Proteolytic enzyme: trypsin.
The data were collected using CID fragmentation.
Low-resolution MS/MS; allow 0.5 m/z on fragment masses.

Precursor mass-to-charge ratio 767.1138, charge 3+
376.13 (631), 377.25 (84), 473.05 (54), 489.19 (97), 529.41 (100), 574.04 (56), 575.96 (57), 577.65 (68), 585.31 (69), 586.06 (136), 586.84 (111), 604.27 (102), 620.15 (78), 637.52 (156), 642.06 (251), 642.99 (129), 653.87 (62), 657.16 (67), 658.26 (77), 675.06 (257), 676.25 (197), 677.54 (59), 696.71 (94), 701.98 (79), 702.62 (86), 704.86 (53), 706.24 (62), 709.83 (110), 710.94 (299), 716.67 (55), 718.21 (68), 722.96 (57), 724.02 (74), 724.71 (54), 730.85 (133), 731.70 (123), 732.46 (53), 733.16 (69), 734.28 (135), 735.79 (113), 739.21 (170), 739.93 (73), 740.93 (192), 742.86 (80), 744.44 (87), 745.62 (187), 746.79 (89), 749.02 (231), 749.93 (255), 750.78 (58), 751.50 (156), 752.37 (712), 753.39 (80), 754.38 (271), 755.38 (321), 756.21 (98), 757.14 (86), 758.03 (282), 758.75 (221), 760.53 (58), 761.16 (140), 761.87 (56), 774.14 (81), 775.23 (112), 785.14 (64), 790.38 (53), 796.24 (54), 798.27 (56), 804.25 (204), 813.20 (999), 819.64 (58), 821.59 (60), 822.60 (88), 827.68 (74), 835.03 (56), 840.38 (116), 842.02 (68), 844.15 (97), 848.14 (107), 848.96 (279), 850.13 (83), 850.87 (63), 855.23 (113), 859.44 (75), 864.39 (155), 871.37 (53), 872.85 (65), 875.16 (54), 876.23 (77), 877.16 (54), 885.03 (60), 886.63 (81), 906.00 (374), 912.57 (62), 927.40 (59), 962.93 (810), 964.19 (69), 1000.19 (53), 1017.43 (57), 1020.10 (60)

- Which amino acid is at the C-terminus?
  Lysine (K)

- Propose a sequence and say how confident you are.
  [+229.1629]-QLEASLDALLNQVADLK[+229.1629], 0.99

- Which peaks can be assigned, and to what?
  376.13 is y1 | 377.25 is y1 iso1 | 489.19 is y2 | 529.41 is b8++ | 604.27 is y3 | 675.06 is y4 | 761.16 is p-H2O+++ | 774.14 is y5 | 813.20 is b13++ | 871.37 is b6 | 906.00 is b15++ | 962.93 is b16++

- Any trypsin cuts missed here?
  Zero.

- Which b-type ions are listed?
  b6, b8, b13, b15 and b16.

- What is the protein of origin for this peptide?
  Mediator of RNA polymerase II transcription subunit 8 (Med8, Q9D7W5), residues 7 to 23.